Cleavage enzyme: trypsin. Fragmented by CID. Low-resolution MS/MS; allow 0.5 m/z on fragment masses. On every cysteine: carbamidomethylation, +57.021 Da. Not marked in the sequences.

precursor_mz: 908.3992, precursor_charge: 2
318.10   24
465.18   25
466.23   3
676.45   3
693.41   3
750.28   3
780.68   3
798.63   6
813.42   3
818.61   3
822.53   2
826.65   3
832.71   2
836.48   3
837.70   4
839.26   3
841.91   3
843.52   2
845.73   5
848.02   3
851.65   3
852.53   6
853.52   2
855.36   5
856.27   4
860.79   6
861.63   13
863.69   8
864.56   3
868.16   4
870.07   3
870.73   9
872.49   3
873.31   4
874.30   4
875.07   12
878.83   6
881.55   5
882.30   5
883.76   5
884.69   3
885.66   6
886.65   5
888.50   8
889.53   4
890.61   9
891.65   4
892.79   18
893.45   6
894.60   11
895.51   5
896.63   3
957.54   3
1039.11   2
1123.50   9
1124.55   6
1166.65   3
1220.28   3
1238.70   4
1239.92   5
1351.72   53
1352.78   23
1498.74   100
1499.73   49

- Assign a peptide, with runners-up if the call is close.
  KTSFDQDSDVDIFPSD (secure, 99%)

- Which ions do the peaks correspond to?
  1498.74 -> b13, 1351.72 -> b12, 465.18 -> y4, 318.10 -> y3, 1123.50 -> b10, 1124.55 -> b10 M+1, 881.55 -> a8, 1238.70 -> b11, 466.23 -> y4 M+1, 693.41 -> y6, 822.53 -> b7